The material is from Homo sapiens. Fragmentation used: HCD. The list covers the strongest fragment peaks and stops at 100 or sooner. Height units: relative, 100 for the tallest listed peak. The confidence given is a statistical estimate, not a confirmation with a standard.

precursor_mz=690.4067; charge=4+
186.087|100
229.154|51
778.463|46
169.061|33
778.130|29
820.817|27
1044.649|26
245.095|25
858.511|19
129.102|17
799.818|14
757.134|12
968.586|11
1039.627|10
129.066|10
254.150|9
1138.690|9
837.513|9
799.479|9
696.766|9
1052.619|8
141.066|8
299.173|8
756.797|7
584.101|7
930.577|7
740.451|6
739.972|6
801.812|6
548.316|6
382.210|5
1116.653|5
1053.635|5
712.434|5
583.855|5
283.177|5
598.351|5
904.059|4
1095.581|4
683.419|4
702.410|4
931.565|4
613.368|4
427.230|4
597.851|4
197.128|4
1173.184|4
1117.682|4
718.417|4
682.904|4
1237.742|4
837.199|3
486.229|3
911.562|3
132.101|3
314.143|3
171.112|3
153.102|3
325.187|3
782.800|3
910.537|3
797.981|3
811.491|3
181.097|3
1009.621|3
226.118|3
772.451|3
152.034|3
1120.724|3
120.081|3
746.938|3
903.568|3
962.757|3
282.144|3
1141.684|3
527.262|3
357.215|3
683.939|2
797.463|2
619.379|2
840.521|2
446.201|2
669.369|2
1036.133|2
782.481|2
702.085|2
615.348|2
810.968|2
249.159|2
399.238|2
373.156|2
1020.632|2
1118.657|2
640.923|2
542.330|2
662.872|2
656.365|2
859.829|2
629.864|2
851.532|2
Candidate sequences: {"GQIGAPM[Oxidation]PGKVIDIKVVAGAKVAKGQPL": "99%"}
Modifications: oxidation on M7; Calculated mass: 2757.5939 Da; Intensity explained: 64%; Bond coverage: 20 of 27; From protein: Pyruvate carboxylase, mitochondrial (PC, P11498); Species: Homo sapiens; Observed mass: 2757.598 Da; Order not fixed by the main ion series: G1-Q2, P6-M7, P8-K10, V11-D13, I14-K15
Matched peaks: {"internal GA": 129.066, "y1": 132.101, "b2-17": 169.061, "internal IG": 171.112, "b2": 186.087, "internal QP": 226.118, "y2": 229.154, "internal PM[Oxidation]": 245.095, "b3-17": 282.144, "internal PGK": 283.177, "b3": 299.173, "y3": 357.215, "internal GAPM[Oxidation]": 373.156, "b5": 427.230, "internal PM[Oxidation]PGK": 527.262, "y5": 542.330, "y6": 613.368, "y13(2+)": 619.379, "y21(3+)": 696.766, "y7": 712.434, "y15(2+)": 739.972, "y23(3+)": 778.130, "y23(3+) M+1": 778.463, "y24(3+)": 801.812, "b16(2+)": 810.968, "y25(3+)": 820.817, "y8": 840.521, "y26(3+)": 858.511, "y18(2+)": 903.568, "y9": 911.562, "y10": 968.586, "y21-17(2+)": 1036.133, "y11": 1039.627, "y21(2+)": 1044.649, "y12": 1138.690, "b24(2+)": 1173.184, "y13": 1237.742}